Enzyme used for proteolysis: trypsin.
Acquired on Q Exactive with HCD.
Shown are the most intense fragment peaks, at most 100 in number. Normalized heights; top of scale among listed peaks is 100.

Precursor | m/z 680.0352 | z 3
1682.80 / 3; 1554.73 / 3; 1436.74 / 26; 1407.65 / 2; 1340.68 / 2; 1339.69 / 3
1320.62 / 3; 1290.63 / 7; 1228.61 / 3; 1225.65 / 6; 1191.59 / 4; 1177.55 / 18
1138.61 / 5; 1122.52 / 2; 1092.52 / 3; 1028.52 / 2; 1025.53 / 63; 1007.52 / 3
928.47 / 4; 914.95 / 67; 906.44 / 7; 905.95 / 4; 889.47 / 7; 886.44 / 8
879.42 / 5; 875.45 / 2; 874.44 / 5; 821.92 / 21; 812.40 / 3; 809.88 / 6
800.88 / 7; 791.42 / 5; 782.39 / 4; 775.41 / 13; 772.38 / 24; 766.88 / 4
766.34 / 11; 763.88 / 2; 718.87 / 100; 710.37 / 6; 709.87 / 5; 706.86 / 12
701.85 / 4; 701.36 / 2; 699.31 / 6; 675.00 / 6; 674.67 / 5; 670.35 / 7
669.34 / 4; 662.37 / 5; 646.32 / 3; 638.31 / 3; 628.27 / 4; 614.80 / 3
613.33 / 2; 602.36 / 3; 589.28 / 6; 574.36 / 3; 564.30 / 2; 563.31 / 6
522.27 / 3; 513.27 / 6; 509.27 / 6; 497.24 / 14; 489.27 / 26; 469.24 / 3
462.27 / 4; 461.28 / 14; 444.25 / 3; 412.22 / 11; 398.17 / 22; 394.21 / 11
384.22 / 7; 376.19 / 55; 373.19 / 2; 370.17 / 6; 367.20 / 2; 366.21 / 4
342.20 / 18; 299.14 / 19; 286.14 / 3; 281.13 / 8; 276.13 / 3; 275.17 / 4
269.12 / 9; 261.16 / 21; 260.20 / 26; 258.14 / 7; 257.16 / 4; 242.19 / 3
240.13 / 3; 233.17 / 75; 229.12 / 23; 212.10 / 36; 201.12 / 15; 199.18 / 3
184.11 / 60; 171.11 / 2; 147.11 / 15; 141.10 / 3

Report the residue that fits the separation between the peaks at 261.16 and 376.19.
With a residue mass of 115.03, aspartate (D) matches the gap of 115.03.

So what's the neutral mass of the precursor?
The neutral mass is 2037.084 Da, from (m/z − 1.00728) × 3.

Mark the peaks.
ion	m/z
y1+	147.11
y2+	260.20
y5+	563.31
y6+	662.37
y7+	791.42
y8+	928.47
y9+	1025.53
y9++	513.27
y10+	1138.61
y11+	1225.65
y11++	613.33
y12+	1339.69
y12++	670.35
y13+	1436.74
y13++	718.87
y14++	775.41
y16++	889.47
b2+	261.16
b3+	376.19
b4+	489.27
b5+	602.36
y2-H2O+	242.19
y4-H2O+	444.25
y9-H2O+	1007.52
y13-H2O++	709.87
y13-NH3++	710.37
a2+	233.17
a4+	461.28
a5+	574.36
internal PN-CO	184.11
internal SL	201.12
internal PN	212.10
internal ID	229.12
internal PNS-H2O	281.13
internal PNS	299.14
internal IDL	342.20
internal IPNS	412.22
internal PNSLP	509.27

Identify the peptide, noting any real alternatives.
FIDLIPNSLPHEVTSDIK
Posterior probability: 99%
Close rivals: none